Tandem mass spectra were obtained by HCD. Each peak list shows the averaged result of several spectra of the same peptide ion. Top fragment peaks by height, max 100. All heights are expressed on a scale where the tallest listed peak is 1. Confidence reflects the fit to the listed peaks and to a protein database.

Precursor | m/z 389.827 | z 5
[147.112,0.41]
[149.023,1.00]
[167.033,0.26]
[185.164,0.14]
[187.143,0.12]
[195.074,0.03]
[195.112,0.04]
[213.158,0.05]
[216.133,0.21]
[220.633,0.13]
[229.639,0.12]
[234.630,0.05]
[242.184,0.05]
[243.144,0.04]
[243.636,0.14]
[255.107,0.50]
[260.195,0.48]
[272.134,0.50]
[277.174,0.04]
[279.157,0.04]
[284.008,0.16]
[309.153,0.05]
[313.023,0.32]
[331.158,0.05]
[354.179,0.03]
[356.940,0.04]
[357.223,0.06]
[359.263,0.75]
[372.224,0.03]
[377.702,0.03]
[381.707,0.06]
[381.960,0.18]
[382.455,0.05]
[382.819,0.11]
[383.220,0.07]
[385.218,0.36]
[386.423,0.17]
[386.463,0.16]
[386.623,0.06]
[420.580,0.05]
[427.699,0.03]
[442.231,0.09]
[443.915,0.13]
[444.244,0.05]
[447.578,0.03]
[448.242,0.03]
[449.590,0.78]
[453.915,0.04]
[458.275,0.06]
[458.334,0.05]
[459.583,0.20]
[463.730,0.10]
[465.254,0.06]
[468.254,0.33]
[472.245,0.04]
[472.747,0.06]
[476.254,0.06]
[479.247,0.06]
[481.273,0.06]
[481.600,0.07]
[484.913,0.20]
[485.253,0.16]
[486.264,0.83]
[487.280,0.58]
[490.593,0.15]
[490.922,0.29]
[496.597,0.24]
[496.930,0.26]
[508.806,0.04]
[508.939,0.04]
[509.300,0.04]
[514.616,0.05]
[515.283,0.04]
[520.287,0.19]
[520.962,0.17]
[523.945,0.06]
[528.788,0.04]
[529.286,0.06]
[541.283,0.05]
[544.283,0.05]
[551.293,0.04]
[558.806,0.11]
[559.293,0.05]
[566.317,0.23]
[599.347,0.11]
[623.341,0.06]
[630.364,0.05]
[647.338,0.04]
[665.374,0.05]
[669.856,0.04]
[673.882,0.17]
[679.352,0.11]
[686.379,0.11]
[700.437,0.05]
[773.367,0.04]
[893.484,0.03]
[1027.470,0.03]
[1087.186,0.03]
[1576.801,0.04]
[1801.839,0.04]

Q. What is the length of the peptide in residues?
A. 17 residues.

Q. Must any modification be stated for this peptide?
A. None to report.

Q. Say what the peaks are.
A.
m/z 147.11: y_1
m/z 185.16: internal VL-CO
m/z 213.16: internal VL
m/z 216.13: internal SK
m/z 234.63: b_4-H2O(2+)
m/z 242.18: y_2-H2O
m/z 243.14: internal KN
m/z 243.64: b_4(2+)
m/z 255.11: b_2-NH3
m/z 260.20: y_2
m/z 272.13: b_2
m/z 331.16: internal SKD
m/z 357.22: a_3
m/z 359.26: y_3
m/z 385.22: b_3
m/z 386.42: parent-NH3(5+)
m/z 386.62: parent-NH3(5+) isotope
m/z 420.58: y_11(3+)
m/z 444.24: internal ISKD
m/z 449.59: y_12(3+)
m/z 458.28: a_4
m/z 458.33: y_4
m/z 465.25: b_8(2+)
m/z 468.25: b_4-H2O
m/z 486.26: b_4
m/z 487.28: y_13(3+)
m/z 496.60: b_13(3+)
m/z 496.93: b_13(3+) isotope
m/z 508.81: y_9(2+)
m/z 509.30: y_9(2+) isotope
m/z 520.96: y_14(3+)
m/z 559.29: b_10(2+)
m/z 566.32: y_10(2+)
m/z 599.35: b_5
m/z 623.34: b_11(2+)
m/z 630.36: y_11(2+)
m/z 665.37: y_12-NH3(2+)
m/z 673.88: y_12(2+)
m/z 686.38: b_6
m/z 700.44: y_6

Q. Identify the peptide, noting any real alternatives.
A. DRLTISKDTSKNQVVLK [99%]

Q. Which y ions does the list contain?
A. y1, y2, y3, y4, y6, y9, y10, y11, y12, y13 and y14.